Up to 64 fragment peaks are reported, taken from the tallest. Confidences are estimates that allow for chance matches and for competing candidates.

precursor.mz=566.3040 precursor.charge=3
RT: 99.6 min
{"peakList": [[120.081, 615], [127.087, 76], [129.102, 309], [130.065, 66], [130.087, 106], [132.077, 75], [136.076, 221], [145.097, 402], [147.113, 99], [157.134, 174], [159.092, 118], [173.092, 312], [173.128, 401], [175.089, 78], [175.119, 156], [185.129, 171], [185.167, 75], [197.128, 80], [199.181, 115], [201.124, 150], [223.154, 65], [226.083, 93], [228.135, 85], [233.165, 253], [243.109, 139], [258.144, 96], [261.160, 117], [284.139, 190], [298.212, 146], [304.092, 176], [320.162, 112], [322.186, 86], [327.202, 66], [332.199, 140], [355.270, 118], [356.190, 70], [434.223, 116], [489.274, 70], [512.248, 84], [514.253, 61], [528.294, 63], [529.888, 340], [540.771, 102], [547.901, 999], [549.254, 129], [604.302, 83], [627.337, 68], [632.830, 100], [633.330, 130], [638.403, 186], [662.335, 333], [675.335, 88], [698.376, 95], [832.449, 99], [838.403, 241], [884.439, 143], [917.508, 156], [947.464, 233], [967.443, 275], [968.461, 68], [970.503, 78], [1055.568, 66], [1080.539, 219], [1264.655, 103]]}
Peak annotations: 175.119 y_1 | 489.274 y_4 | 604.302 y_5 | 675.335 y_6 | 838.403 y_7 | 967.443 y_8 | 1080.539 y_9 | 540.771 y_9++ | 1264.655 y_11 | 632.830 y_11++ | 173.092 b_2 | 320.162 b_3 | 145.097 a_2 | 298.212 internal-IAL | 332.199 internal-AFI | 120.081 Imm-F | 136.076 Imm-Y | 633.330 y_11++ iso1
Likeliest peptide: TAFIALLEYADGEKR (prob. 0.99)
Modifications: none
Mass error: +4.1 ppm
Explained intensity: 34%
Precursor neutral mass: 1695.890 Da
Residues whose order the peaks leave open: T1-A2, A5-L6, G12-K14
Probably co-isolated: KLLPWIDGLLDASEK [z=3] - 147.113 y_1 | 355.270 b_3 | 434.223 y_4 | 549.254 y_5 | 638.403 b_5 | 662.335 y_6 | 947.464 y_9

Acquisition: Species: Maribacter sp. MAR_2009_72. The sample: strain: MAR_2009_72 (DSM 29384); material: cells; medium: HaHa_100V with 0.3 g/L casamino acids; treatment: galactose; dose: 2 g/L; time: harvest at OD600 0.25. Protease used: trypsin. Instrument = Q Exactive HF; fragmentation = HCD.